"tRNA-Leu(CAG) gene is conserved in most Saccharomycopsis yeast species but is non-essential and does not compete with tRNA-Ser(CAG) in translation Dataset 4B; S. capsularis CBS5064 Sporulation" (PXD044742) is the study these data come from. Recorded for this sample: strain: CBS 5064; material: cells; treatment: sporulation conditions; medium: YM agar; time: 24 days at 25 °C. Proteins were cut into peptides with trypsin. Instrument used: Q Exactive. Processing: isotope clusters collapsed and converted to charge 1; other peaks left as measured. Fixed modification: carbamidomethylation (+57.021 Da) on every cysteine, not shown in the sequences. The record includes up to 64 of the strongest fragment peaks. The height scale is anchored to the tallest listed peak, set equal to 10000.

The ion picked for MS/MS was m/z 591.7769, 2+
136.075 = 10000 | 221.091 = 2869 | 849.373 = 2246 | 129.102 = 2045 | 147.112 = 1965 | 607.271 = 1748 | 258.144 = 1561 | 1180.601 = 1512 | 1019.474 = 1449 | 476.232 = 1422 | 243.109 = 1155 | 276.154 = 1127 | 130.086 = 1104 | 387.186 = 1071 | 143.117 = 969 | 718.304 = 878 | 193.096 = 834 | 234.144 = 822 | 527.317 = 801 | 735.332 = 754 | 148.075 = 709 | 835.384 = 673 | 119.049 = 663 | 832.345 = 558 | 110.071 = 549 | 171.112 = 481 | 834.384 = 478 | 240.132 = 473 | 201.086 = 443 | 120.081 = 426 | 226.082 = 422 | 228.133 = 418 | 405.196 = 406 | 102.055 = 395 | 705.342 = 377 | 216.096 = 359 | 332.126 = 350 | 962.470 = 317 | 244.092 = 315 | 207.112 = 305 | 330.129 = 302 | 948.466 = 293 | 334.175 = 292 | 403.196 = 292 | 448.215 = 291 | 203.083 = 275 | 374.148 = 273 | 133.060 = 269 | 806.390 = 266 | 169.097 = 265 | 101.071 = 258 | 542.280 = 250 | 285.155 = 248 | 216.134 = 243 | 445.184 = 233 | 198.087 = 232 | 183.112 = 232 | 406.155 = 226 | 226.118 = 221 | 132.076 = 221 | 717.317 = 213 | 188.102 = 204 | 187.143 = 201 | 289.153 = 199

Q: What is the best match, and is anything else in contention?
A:
1. YGLNQMAEEK, probability 0.99

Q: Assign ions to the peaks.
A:
* 147.112 = y1
* 276.154 = y2
* 405.196 = y3
* 476.232 = y4
* 607.271 = y5
* 735.332 = y6
* 849.373 = y7
* 1019.474 = y9
* 221.091 = b2
* 334.175 = b3
* 448.215 = b4
* 129.102 = y1-H2O
* 130.086 = y1-NH3
* 258.144 = y2-H2O
* 387.186 = y3-H2O
* 717.317 = y6-H2O
* 718.304 = y6-NH3
* 832.345 = y7-NH3
* 203.083 = b2-H2O
* 193.096 = a2
* 143.117 = int GL-CO
* 171.112 = int GL
* 201.086 = int AE
* 228.133 = int LN
* 243.109 = int NQ
* 285.155 = int GLN
* 330.129 = int AEE
* 332.126 = int MAE
* 374.148 = int NQM
* 445.184 = int NQMA
* 101.071 = Q immonium
* 102.055 = E immonium
* 136.075 = Y immonium

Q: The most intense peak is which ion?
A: Ion Y immonium is the peak at m/z 136.075: the immonium ion of tyrosine.

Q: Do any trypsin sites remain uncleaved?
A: Count: 0.

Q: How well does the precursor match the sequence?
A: The computed m/z is 591.7766; the error is therefore +0.5 ppm.

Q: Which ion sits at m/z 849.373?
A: m/z 849.373 is due to y7, that is, the last 7 residues (NQMAEEK), charge 1+.